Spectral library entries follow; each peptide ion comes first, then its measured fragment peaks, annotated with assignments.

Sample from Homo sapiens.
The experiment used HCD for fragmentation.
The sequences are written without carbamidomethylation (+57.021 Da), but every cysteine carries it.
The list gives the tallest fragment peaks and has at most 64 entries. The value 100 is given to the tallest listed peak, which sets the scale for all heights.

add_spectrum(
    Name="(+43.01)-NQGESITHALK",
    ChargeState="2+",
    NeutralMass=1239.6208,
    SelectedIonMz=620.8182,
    data=[(129.102, 50, "y1-H2O"), (130.086, 34, "y1-NH3"), (132.077, 30), (136.076, 18), (147.113, 70, "y1"), (158.056, 24, "b1"), (175.082, 19), (175.119, 12), (209.104, 16, "internal-HA"), (214.119, 11), (217.137, 11), (218.149, 13), (226.082, 40), (233.128, 15), (239.114, 16, "internal-TH"), (240.098, 10), (241.093, 12), (243.109, 30), (244.166, 28), (245.130, 12), (252.062, 10), (260.197, 23, "y2"), (261.124, 16), (262.119, 15), (269.088, 33, "b2-NH3"), (281.088, 23), (286.115, 28, "b2"), (301.187, 35), (305.125, 45), (309.083, 36), (310.151, 32, "internal-THA"), (310.176, 12), (315.129, 10, "internal-QGE"), (322.188, 10, "internal-HAL"), (326.110, 23, "b3-NH3"), (331.234, 41, "y3"), (343.136, 13, "b3"), (345.201, 12), (359.192, 30), (367.125, 10), (404.192, 26), (407.229, 67), (423.235, 22, "internal-ITHA"), (438.126, 11), (439.229, 12, "internal-SITH"), (468.293, 52, "y4"), (510.268, 32), (533.288, 24, "y10-H2O²⁺"), (533.782, 26, "y10-NH3²⁺"), (569.341, 76, "y5"), (577.344, 15), (578.331, 28), (593.353, 10), (623.353, 12), (625.293, 10), (668.334, 11), (682.424, 28, "y6"), (696.331, 28), (769.456, 70, "y7"), (809.415, 16), (880.487, 10, "y8-H2O"), (898.499, 33, "y8"), (955.521, 100, "y9"), (1066.552, 19, "y10-NH3")]
)
Confidence in the match: 99%